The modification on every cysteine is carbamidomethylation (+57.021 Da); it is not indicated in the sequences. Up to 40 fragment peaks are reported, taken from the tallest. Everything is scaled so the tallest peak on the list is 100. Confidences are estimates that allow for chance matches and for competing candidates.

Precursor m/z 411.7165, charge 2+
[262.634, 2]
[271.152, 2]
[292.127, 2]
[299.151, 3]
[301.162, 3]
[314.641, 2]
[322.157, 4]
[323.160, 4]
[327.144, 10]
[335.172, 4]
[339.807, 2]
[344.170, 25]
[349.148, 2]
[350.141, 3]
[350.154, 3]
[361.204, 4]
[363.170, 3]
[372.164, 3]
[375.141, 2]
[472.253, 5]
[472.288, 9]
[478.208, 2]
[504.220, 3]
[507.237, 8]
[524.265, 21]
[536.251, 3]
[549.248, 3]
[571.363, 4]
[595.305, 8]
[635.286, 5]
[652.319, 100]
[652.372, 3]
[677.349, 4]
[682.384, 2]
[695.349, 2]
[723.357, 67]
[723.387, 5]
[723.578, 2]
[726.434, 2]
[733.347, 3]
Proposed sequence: VAGAYWR
Confidence: 0.99
Other contenders: none close
Modified residues: none; Elemental formula: C39H55N11O9; Calculated mass: 821.4184 Da; Matched intensity: 73%; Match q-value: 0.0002; Protein: Threonine--tRNA ligase (thrS, Q57D65); Protein positions: 204-210; Taxon: Brucella abortus; Measured neutral mass: 821.418 Da
Annotation: 322.157 is internal YW-CO, 344.170 is y2-NH3, 350.154 is internal YW, 361.204 is y2, 363.170 is internal AGAY, 478.208 is internal GAYW, 507.237 is y3-NH3, 524.265 is y3, 595.305 is y4, 635.286 is y5-NH3, 652.319 is y5, 723.357 is y6

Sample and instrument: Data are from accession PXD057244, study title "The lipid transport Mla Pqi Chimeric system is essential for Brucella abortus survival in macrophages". In terms of species, the sample is from Brucella abortus. Sample conditions: material: cell lysate; extract: Strep-tag affinity pull-down of MpcA (MagStrep XT beads). The sample was digested using trypsin. Spectrometer: timsTOF Pro.